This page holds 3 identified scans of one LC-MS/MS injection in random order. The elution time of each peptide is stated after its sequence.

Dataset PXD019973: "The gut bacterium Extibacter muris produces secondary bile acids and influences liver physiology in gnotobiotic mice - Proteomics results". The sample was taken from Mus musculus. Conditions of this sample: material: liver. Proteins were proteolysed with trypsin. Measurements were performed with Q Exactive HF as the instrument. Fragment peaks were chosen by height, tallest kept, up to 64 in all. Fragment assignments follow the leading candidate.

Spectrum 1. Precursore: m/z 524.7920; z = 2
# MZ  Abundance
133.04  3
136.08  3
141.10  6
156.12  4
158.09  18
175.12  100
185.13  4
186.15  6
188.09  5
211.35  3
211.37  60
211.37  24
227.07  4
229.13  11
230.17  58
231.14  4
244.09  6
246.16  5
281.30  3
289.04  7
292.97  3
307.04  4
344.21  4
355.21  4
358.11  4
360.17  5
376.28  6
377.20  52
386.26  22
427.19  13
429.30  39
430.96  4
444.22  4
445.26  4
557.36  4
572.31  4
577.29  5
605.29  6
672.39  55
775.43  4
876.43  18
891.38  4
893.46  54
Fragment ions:
ion	m/z
y1-NH3	158.09
y1	175.12
y2-NH3	229.13
intact tag	230.17
internal-QD	244.09
y2	246.16
y3-NH3	360.17
y3	377.20
b2	429.30
b3	557.36
b4	672.39
Match: AK(tmt)QDMAR, 0.95
Elution time: 13.8 minutes

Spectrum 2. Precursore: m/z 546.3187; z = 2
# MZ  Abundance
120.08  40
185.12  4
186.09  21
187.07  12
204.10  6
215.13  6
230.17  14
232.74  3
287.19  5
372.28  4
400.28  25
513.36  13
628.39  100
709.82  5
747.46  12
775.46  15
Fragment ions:
ion	m/z
imm(F)	120.08
y2-H2O	186.09
y2-NH3	187.07
y2	204.10
intact tag	230.17
b1	287.19
a2	372.28
b2	400.28
b3	513.36
b4	628.39
a5	747.46
b5	775.46
Match: (tmt)-GLLDFLQG, 0.99
Elution time: 112.3 minutes

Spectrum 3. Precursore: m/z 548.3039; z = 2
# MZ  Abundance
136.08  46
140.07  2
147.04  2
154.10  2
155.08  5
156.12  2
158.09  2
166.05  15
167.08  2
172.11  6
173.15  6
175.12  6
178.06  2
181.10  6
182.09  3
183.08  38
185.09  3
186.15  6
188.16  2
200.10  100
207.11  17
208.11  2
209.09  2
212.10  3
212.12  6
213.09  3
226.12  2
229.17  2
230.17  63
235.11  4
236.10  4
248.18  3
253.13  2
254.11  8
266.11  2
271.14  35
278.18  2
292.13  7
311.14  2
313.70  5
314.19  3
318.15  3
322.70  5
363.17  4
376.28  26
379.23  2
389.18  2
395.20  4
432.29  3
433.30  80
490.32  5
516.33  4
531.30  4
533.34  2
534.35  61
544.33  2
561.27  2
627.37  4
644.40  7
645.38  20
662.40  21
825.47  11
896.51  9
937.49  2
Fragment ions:
ion	m/z
imm(Y)	136.08
a2	172.11
b2-H2O	182.09
b2-NH3	183.08
b2	200.10
internal-AY-CO	207.11
intact tag	230.17
internal-AY	235.11
b3-H2O	253.13
b3-NH3	254.11
b3	271.14
internal-YQ	292.13
y4-H2O 2+	322.70
internal-QAY	363.17
y1	376.28
y2	433.30
y3-H2O	516.33
y3	534.35
y4-H2O	644.40
y4-NH3	645.38
y4	662.40
y5	825.47
y6	896.51
Match: AQAYQTGK(tmt), 0.99
Elution time: 22.8 minutes